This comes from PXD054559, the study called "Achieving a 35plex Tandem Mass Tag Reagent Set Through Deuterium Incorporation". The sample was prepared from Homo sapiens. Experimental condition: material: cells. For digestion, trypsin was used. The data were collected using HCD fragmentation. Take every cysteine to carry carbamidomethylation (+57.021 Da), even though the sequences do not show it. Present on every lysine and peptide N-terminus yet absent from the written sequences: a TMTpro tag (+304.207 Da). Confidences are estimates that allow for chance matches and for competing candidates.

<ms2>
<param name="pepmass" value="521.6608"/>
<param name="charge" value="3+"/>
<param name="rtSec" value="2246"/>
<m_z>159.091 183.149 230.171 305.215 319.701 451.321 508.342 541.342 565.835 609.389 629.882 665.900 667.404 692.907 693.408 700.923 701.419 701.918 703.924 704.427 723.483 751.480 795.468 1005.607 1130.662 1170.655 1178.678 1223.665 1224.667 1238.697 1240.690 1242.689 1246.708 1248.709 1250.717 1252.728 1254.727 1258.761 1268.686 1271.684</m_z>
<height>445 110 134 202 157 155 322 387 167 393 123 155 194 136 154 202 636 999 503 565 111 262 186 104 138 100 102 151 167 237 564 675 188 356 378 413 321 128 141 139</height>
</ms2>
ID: PRPLWTGK
Confidence in the match: 99%
Mods: only the fixed ones | Precursor mass error: +1.0 ppm | Matched intensity: 24% | Backbone bonds with an ion: 5 of 7 | Protein match: DNA-directed RNA polymerase II subunit RPB1 (POLR2A, P24928) | Location: 582-589 | Order not shown by the fragments: P1-R2, P3-L4
Fragment matches:
* 451.321 = y1+
* 508.342 = y2+
* 609.389 = y3+
* 795.468 = y4+
* 1005.607 = y6+
* 541.342 = b2-NH3+
* 319.701 = b3-NH3++
* 751.480 = b4-NH3+
* 159.091 = immonium W
* 305.215 = whole tag